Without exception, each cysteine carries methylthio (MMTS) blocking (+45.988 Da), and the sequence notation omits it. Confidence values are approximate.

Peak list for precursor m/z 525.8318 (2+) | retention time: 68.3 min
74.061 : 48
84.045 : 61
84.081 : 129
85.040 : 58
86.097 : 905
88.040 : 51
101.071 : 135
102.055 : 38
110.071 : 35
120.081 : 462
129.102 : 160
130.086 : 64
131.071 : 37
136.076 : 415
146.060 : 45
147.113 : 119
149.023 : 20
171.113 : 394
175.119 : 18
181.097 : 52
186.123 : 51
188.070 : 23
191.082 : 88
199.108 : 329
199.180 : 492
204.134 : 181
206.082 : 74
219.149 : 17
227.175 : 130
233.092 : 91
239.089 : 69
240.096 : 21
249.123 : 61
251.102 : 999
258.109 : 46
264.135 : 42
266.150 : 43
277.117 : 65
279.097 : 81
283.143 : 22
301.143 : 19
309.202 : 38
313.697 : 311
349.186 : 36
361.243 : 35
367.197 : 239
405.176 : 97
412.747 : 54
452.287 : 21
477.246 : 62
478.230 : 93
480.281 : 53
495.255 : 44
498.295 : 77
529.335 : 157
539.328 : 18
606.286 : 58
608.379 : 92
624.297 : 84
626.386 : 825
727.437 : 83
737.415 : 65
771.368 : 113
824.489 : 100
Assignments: y1 at 147.113 | y3 at 361.243 | y5 at 529.335 | y6 at 626.386 | y6(2+) at 313.697 | y7 at 727.437 | y8 at 824.489 | y8(2+) at 412.747 | b2 at 227.175 | y1-H2O at 129.102 | y1-NH3 at 130.086 | y6-H2O at 608.379 | a2 at 199.180 | int. PPA at 266.150 | int. TPPA at 367.197 | int. PPATL at 480.281 | Imm-T at 74.061 | Imm-K-NH3 at 84.081 | Imm-L/I at 86.097
Plausible peptides:
* ILPTPPATLK (99%)
Mods: none; Theoretical neutral mass: 1049.6485 Da; Intensity explained: 45%; Bond coverage: 6 of 9; Protein: Inositol hexakisphosphate and diphosphoinositol-pentakisphosphate kinase 2 (PPIP5K2, O43314); Residues the ladder does not order: P6-A7, T8-L9

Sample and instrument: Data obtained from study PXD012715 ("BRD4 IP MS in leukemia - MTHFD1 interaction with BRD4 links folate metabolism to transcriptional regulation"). Species of origin: Homo sapiens. Recorded for this sample: material: nuclear extract of leukemia cells; extract: BRD4 immunopurification, on-bead digest. The sample was digested using trypsin. Precursors were fragmented using HCD; instrument: Q Exactive.